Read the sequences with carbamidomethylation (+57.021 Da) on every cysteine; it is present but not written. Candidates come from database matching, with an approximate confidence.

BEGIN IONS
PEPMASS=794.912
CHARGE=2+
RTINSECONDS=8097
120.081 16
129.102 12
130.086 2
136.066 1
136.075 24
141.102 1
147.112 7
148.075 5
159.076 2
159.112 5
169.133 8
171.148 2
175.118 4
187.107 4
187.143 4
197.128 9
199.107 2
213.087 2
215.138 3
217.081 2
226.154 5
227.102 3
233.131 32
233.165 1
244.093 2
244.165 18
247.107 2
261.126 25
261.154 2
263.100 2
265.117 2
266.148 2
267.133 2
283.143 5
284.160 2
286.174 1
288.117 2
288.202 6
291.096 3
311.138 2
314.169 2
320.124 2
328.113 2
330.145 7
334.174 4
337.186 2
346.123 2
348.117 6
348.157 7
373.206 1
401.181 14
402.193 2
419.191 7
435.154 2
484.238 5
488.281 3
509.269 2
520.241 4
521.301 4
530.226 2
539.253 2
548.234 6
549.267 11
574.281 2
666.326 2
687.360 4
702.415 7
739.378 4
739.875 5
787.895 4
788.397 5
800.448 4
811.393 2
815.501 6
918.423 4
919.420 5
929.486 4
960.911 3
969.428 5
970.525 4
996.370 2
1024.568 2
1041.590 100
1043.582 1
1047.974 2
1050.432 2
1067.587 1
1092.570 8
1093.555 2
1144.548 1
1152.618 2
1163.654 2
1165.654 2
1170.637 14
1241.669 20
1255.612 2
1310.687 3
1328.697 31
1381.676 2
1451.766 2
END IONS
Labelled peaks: int(SA) 159.076; y1 175.118; int(LT-CO) 187.143; b2-CH4SO 197.128; int(EP-CO) 199.107; int(LT) 215.138; int(EP) 227.102; a2 233.131; b2 261.126; b3-CH4SO 284.160; int(TLA) 286.174; int(SAE) 288.117; y2 288.202; int(LAE) 314.169; b3-H2O 330.145; b3 348.157; b4-H2O 401.181; b4 419.191; b5-CH4SO 484.238; y4 488.281; a5 520.241; y9^2+ 521.301; b5-H2O 530.226; b5 548.234; y6 702.415; y7 815.501; y9-NH3 1024.568; y9 1041.590; y10-H2O 1152.618; y10 1170.637; y11 1241.669; y12-H2O 1310.687; y12 1328.697
Proposed sequence: M[+15.9949]LSAEPELTLAELR (prob. 99%)
Modifications: oxidation on M1
Formula: C68H117N17O24S
Share of listed intensity explained: 57%
Bond coverage: 9 of 13
Source protein: Proprotein convertase subtilisin/kexin type 9 (PCSK9, Q8NBP7)
Protein positions: 399-412
Taxon: Homo sapiens
Measured neutral mass: 1587.809 Da
Residues whose order the peaks leave open: M1-L2, P6-E7, T9-L10, A11-E12

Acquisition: The analysed material came from Homo sapiens. The sample: material: conditioned medium (secretome); treatment: normoxia (21% oxygen); time: 24 h; medium: serum-free DMEM; method: SILAC (heavy R10/K8 and light R0/K0, mixed 1:1); silac mix: bone tropic heavy, parental light. The spectra were recorded with HCD fragmentation.